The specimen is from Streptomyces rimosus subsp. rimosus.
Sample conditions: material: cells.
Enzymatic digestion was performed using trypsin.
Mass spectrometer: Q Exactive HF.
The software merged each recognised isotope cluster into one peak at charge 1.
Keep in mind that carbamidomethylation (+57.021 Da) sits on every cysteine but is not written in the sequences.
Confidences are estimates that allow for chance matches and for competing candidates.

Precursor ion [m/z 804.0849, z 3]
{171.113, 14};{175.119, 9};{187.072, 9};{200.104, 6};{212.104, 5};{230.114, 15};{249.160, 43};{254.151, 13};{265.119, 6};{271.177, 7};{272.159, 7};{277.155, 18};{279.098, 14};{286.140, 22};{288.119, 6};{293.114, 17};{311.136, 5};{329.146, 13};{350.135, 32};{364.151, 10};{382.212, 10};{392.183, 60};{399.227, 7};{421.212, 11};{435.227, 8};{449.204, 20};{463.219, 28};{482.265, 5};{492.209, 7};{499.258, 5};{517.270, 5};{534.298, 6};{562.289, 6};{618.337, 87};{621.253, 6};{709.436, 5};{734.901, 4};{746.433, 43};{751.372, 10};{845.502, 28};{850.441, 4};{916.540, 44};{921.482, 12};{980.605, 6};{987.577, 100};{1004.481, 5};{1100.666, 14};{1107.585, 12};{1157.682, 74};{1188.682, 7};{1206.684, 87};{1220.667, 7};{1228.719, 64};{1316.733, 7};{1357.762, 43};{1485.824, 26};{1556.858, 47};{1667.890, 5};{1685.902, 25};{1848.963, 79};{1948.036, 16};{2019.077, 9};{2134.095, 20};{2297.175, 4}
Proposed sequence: IYDAVYEAQEAGIAAVKPGAAFR
Conf.: 99%
PTMs: none
Molecular formula: C110H168N28O33
Precursor error: +0.0 ppm
Matched intensity: 80%
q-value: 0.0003
Protein's organism: Streptomyces rimosus
Order taken from the database: P18-F22
Annotation:
y1 +R 175.119
y6 618.337
y7 +K 746.433
y8 +V 845.502
y9 +A 916.540
y10 +A 987.577
y11 +I 1100.666
y12 +G 1157.682
y13 +A 1228.719
y14 +E 1357.762
y15 +Q 1485.824
y16 +A 1556.858
y17 +E 1685.902
y18 +Y 1848.963
y19 +V 1948.036
y20 +A 2019.077
y21 +D 2134.095
y22 +Y 2297.175
b2 +IY 277.155
b3 +D 392.183
b4 +A 463.219
b5 +V 562.289
y15-NH3++ 734.901
y17-H2O 1667.890
a2 249.160
a4 435.227
a5 534.298
int AV 171.113
int DA 187.072
int AQ 200.104
int YE-CO 265.119
int YD 279.098
int DAV 286.140
int YE 293.114
int EAQ-H2O 311.136
int EAQ 329.146
int YDA 350.135
int YEA 364.151
int YDAV 449.204
int YEAQ 492.209